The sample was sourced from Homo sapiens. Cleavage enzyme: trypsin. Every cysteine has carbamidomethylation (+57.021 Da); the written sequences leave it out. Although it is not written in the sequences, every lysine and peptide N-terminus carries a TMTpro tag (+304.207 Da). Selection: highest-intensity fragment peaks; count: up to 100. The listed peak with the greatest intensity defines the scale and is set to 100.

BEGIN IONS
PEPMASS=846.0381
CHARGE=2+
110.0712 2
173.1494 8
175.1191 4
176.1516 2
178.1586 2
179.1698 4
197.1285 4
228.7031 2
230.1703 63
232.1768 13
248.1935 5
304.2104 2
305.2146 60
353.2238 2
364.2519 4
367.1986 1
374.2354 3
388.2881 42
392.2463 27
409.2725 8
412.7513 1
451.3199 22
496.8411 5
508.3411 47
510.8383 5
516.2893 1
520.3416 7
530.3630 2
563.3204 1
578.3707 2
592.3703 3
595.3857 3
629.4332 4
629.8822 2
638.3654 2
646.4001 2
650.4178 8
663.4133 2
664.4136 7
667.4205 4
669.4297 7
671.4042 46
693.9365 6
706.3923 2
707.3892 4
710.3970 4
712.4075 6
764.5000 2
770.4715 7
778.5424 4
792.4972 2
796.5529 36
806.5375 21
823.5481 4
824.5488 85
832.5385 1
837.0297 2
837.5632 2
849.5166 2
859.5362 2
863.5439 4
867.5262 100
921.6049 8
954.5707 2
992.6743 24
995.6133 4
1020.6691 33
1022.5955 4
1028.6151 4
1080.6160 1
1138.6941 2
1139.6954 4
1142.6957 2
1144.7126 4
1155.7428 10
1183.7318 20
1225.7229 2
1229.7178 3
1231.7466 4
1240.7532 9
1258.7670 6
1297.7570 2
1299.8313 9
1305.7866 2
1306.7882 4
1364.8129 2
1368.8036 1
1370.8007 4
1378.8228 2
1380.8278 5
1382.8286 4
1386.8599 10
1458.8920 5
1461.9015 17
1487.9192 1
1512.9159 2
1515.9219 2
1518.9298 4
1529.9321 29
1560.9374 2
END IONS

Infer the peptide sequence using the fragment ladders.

The 2+ precursor at m/z 846.0381 corresponds to a neutral mass of 1690.062 Da.

Start at 19.018 (water plus a proton) and follow the y series from the C-terminus:
y1 451.3199: +432.3021 = K(+304.21)
y2 508.3411: +57.0212 = G
y3 671.4042: +163.0631 = Y
y4 770.4715: +99.0673 = V
y5 867.5262: +97.0547 = P
y6 1299.8313: +432.3051 = K(+304.21)
MH+ exceeds the last y ion by 391.24, corresponding to S with the terminal +304.21

b series, reading in from the N-terminus, initial value a proton (1.007):
b1 392.2463: +391.2390 = S with the terminal +304.21
b2 824.5488: +432.3025 = K(+304.21)
b3 921.6049: +97.0561 = P
b4 1020.6691: +99.0642 = V
b5 1183.7318: +163.0627 = Y
b6 1240.7532: +57.0214 = G
What remains between the final b ion and the whole peptide (MH+, less water)? 432.31 = K(+304.21)

The matching sequence is SKPVYGK, which has a calculated mass of 1690.060 Da.

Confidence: 0.99
Annotation: 197.13 (internal PV) | 305.21 (cleaved tag) | 364.25 (a1) | 392.25 (b1) | 451.32 (y1) | 508.34 (y2) | 510.84 (b4^2) | 530.36 (internal KP) | 592.37 (b5^2) | 629.43 (internal KPV) | 650.42 (y6^2) | 671.40 (y3) | 770.47 (y4) | 792.50 (internal KPVY) | 796.55 (a2) | 806.54 (b2-18) | 824.55 (b2) | 837.03 (precursor-18^2) | 867.53 (y5) | 921.60 (b3) | 992.67 (a4) | 1020.67 (b4) | 1155.74 (a5) | 1183.73 (b5) | 1240.75 (b6) | 1299.83 (y6)